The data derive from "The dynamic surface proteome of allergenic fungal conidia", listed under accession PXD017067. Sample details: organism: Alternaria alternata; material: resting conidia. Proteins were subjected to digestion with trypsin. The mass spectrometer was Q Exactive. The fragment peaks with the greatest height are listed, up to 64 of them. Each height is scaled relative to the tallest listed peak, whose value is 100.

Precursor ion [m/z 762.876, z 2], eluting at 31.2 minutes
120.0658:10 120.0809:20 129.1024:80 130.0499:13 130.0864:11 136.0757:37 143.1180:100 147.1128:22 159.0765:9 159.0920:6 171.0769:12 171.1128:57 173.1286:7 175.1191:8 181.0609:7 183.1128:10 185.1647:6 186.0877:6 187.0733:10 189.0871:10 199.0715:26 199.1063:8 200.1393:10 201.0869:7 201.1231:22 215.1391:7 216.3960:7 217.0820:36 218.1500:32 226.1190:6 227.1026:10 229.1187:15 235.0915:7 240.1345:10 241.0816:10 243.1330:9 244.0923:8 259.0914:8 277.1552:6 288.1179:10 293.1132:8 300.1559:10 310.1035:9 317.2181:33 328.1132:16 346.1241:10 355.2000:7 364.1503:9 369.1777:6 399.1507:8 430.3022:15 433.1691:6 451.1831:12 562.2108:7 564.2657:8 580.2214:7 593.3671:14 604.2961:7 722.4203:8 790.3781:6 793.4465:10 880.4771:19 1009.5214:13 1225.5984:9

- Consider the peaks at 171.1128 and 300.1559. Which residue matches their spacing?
  The match is glutamate (E): gap 129.0431, residue mass 129.0426.

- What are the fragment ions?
  147.1128,y1+ +K
218.1500,y2+ +A
317.2181,y3+ +V
430.3022,y4+ +I
593.3671,y5+ +Y
793.4465,y7+ +AE
880.4771,y8+ +S
1009.5214,y9+ +E
1225.5984,y11+ +SE
171.1128,b2+ +GL
300.1559,b3+ +E
129.1024,y1-H2O+
130.0864,y1-NH3+
200.1393,y2-H2O+
201.1231,y2-NH3+
604.2961,y11-H2O++
369.1777,b4-H2O+
143.1180,a2+
159.0765,int. SA
189.0871,int. ES-CO
199.0715,int. ES-H2O
201.0869,int. AE
215.1391,int. LE-CO
217.0820,int. ES
241.0816,int. EE-H2O
243.1330,int. LE
259.0914,int. EE
277.1552,int. YI
288.1179,int. ESA
293.1132,int. EY
328.1132,int. ESE-H2O
346.1241,int. ESE
364.1503,int. AEY
451.1831,int. SAEY
136.0757,immonium Y

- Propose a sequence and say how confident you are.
  GLESEESAEYIVAK, 99%

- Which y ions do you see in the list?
  y1, y2, y3, y4, y5, y7, y8, y9 and y11.

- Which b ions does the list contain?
  b2 and b3.